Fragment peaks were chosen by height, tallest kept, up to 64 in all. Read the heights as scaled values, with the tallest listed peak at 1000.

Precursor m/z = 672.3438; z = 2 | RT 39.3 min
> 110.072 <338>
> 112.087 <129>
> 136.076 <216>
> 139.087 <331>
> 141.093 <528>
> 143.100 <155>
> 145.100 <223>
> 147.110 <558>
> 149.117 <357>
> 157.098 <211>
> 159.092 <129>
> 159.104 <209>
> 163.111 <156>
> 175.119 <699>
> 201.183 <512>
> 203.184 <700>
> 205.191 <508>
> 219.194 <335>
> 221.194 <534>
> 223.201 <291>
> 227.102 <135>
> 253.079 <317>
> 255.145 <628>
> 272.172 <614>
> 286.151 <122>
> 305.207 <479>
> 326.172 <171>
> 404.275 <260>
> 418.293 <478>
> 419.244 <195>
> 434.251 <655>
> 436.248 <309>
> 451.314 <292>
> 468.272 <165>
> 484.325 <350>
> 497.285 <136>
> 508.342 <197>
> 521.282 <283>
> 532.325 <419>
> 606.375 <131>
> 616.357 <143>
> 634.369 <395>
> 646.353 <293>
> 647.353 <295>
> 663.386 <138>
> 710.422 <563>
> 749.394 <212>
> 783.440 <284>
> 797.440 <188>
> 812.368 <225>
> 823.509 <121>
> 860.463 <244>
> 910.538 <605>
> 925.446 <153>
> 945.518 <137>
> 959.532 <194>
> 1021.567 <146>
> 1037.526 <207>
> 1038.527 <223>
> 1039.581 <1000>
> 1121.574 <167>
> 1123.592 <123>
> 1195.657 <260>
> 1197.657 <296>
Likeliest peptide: [iTRAQ8plex]-NYDDIFPR
Confidence: 99%
Molecular formula: C54[13C]7H90N15[15N]O18 | Calculated monoisotopic mass: 1342.6824 Da | Error: -7.0 ppm | Matched intensity: 18% | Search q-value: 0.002 | Source protein: Xaa-Pro aminopeptidase 2 (C7M84_012074, A0A423UA16) | Taxon: Penaeus vannamei | Measured neutral mass: 1342.673 Da | Residues the ladder does not order: N1-D3
Peaks accounted for: 112.087 is imm. R-NH3, 136.076 is imm. Y, 175.119 is y1, 255.145 is y2-NH3, 272.172 is y2, 419.244 is y3, 532.325 is y4, 647.353 is y5, 812.368 is b4, 925.446 is b5

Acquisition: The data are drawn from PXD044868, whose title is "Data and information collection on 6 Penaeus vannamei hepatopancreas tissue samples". Sampled organism(s): Penaeus vannamei. The sample: material: hepatopancreas; treatment: white spot syndrome virus infection; time: 12 h post infection. The protease here was trypsin. What were the spectra measured on? Q Exactive HF.